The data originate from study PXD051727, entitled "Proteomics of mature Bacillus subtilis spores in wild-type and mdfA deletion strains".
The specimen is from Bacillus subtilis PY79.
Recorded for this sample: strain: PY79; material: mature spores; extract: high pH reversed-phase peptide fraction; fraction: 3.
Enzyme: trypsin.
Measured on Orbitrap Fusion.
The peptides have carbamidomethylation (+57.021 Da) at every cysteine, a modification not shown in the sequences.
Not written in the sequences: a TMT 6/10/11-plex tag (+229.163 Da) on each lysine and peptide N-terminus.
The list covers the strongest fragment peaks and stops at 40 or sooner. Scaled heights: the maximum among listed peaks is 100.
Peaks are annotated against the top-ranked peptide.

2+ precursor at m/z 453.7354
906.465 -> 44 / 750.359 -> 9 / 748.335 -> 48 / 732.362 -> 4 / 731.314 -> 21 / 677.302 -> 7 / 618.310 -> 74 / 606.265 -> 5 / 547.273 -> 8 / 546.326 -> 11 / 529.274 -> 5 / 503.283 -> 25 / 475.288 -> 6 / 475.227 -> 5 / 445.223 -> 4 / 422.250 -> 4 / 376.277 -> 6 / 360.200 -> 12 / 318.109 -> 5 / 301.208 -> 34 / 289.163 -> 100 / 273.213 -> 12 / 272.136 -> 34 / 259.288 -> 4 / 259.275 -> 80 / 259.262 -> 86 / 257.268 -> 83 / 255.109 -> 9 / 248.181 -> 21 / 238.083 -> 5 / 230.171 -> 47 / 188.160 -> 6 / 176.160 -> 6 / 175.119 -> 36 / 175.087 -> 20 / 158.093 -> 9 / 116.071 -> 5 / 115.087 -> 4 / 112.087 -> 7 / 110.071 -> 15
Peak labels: 175.119 y1+ +R | 289.163 y3+ +GG | 360.200 y4+ +A | 547.273 b3+ +MDA | 618.310 b4+ +A | 732.362 b6+ +GG | 158.093 y1-NH3+ | 272.136 y3-NH3+ | 529.274 b3-H2O+ | 445.223 precursor-NH3++ | 906.465 precursor+ | 112.087 imm. R-NH3 | 230.171 cleaved tag
Proposed sequence: MDAAGGR [0.75]
Measured neutral mass: 905.456 Da